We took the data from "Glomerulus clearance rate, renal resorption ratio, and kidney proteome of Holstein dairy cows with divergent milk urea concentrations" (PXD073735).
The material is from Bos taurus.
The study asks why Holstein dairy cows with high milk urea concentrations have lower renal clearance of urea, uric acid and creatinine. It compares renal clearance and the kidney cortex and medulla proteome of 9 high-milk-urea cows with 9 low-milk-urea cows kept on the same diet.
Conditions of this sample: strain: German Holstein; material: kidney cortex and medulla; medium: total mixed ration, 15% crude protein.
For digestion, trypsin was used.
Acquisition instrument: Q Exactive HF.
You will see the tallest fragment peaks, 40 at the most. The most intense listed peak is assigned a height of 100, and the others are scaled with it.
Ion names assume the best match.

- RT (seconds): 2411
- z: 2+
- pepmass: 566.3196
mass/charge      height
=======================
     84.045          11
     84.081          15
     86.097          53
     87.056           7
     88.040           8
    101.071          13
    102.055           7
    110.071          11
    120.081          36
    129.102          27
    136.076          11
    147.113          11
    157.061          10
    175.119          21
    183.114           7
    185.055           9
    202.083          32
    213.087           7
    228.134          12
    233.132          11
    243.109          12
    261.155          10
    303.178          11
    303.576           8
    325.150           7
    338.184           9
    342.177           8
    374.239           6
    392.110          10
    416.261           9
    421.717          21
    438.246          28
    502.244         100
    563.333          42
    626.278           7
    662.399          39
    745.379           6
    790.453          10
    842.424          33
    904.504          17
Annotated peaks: 175.119 is y1 +R, 303.178 is y2 +Q, 416.261 is y3 +L, 563.333 is y4 +F, 662.399 is y5 +V, 790.453 is y6 +Q, 904.504 is y7 +N, 228.134 is b3 +AGV, 342.177 is b4 +N, 325.150 is b4-NH3, 101.071 is a2, 84.045 is Q-NH3 immonium, 86.097 is L/I immonium, 87.056 is N immonium, 120.081 is F immonium
Best candidate: AGVNQVFLQR (confidence 0.99)
Mods: none
Calculated monoisotopic mass: 1130.6196 Da
Error: +4.4 ppm
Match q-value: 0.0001
Source protein: ATP binding cassette subfamily D member 1 (ABCD1, Q2KJ57)
Residues: 70-79
Taxon: Bos taurus
Neutral mass: 1130.625 Da
Residues whose order the peaks leave open: A1-V3